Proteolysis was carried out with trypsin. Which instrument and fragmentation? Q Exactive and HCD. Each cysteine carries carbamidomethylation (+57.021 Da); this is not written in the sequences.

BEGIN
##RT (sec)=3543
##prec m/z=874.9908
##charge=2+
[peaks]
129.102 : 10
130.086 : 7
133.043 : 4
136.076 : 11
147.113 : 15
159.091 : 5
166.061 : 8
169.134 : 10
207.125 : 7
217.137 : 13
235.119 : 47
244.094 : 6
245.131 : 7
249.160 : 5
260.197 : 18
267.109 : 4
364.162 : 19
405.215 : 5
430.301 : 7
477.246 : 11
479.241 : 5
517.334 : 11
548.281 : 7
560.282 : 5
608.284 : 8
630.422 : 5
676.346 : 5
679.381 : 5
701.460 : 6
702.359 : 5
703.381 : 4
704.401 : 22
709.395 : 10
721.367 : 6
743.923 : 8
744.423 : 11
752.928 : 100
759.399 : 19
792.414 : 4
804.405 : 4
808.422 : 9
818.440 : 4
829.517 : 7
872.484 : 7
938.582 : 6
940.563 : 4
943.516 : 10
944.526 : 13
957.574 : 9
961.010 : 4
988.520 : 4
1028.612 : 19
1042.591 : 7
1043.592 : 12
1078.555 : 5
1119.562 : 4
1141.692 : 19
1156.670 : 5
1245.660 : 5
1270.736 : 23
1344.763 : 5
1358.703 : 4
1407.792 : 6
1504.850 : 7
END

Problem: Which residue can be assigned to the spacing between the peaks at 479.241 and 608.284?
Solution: The separation is 129.043, consistent with glutamate (E) at residue mass 129.043.

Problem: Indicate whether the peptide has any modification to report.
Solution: No.

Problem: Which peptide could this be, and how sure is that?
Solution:
  LMPHELAQQALSGILK - 0.99

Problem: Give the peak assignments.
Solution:
y1-H2O: 129.102
y1-NH3: 130.086
y1: 147.113
PH-CO internal: 207.125
a2: 217.137
PH internal: 235.119
b2: 245.131
y2: 260.197
HE internal: 267.109
PHE internal: 364.162
y4: 430.301
PHEL internal: 477.246
b4: 479.241
y5: 517.334
PHELA internal: 548.281
b10(2+): 560.282
b5: 608.284
y6: 630.422
PHELAQ internal: 676.346
y7: 701.460
y13(2+): 704.401
b6: 721.367
y14-H2O(2+): 743.923
y14-NH3(2+): 744.423
y14(2+): 752.928
b7: 792.414
y15(2+): 818.440
y8: 829.517
y9: 957.574
y10: 1028.612
b10: 1119.562
y11: 1141.692
y12: 1270.736
b13-H2O: 1358.703
y13: 1407.792
y14: 1504.850

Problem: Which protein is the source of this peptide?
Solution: acetyl-CoA C-acyltransferase (PSYICH_LOCUS14316, A0A9P0DD85), residues 69 to 84.